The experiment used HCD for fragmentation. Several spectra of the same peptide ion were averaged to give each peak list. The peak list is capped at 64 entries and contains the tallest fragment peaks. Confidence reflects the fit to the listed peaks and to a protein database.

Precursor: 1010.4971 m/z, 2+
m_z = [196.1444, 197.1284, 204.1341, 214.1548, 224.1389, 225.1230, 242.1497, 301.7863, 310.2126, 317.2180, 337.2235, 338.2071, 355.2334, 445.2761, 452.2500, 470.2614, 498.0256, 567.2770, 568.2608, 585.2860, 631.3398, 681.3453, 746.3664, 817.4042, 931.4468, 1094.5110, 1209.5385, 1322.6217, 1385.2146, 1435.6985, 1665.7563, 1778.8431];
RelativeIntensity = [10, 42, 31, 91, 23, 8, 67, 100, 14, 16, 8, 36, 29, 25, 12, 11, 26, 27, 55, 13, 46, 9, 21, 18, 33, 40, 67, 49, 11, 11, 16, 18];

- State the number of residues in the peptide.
  Its length is 18 residues.

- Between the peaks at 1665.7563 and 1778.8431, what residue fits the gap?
  The observed gap, 113.0868, agrees with the residue mass of leucine or isoleucine (L/I), 113.0841.

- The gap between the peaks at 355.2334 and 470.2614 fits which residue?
  Spacing 115.0280 -> aspartate (D), residue mass 115.0269.

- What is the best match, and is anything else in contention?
  1. QLIDDLLDYNADGEQLGK: 99%

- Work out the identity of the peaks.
  m/z 214.1548: a2
m/z 1209.5385: y11
m/z 242.1497: b2
m/z 568.2608: b5-NH3
m/z 1322.6217: y12
m/z 631.3398: y6
m/z 1094.5110: y10
m/z 338.2071: b3-NH3
m/z 931.4468: y9
m/z 204.1341: y2
m/z 355.2334: b3
m/z 567.2770: b5-H2O
m/z 445.2761: y4
m/z 224.1389: b2-H2O
m/z 746.3664: y7
m/z 1778.8431: y16
m/z 817.4042: y8
m/z 317.2180: y3
m/z 1665.7563: y15
m/z 585.2860: b5
m/z 452.2500: b4-H2O
m/z 470.2614: b4
m/z 1435.6985: y13
m/z 681.3453: b6-NH3
m/z 225.1230: b2-NH3
m/z 337.2235: b3-H2O

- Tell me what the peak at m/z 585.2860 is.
  m/z 585.2860 = b5; the first 5 residues (QLIDD), charge 1+.

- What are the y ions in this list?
  y2, y3, y4, y6, y7, y8, y9, y10, y11, y12, y13, y15 and y16.